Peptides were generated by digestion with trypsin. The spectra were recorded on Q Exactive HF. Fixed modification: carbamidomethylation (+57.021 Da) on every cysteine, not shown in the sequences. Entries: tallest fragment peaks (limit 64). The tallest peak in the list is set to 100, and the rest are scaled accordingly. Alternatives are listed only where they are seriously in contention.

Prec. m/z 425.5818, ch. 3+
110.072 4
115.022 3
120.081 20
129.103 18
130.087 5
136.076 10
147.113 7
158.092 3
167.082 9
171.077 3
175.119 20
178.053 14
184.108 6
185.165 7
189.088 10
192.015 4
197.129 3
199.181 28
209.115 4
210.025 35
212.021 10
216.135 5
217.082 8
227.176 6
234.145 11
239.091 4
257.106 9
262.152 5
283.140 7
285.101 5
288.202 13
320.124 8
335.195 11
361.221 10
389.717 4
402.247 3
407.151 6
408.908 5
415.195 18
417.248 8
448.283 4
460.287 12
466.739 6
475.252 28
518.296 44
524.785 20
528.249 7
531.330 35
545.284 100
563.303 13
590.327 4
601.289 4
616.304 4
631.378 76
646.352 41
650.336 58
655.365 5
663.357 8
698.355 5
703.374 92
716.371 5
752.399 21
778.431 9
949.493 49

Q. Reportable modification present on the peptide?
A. Negative.

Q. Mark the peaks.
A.
147.113,y1
234.145,y2
335.195,y3
563.303,y5
650.336,y6
778.431,y7
389.717,y7(2+)
949.493,y9
475.252,y9(2+)
524.785,y10(2+)
227.176,b2
129.103,y1-H2O
130.087,y1-NH3
216.135,y2-H2O
466.739,y9-NH3(2+)
199.181,a2

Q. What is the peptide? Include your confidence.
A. LLVGNKSDLTSK
Conf.: 0.99

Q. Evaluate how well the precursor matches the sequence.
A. The mass error is -0.5 ppm, as the calculated m/z is 425.5820.

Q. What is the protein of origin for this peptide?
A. GTP-binding protein YPTC1 (YPTC1, Q39571), residues 117 to 128.

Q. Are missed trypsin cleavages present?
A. 1 found, after K6.

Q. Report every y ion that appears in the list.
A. y1, y2, y3, y5, y6, y7, y9 and y10.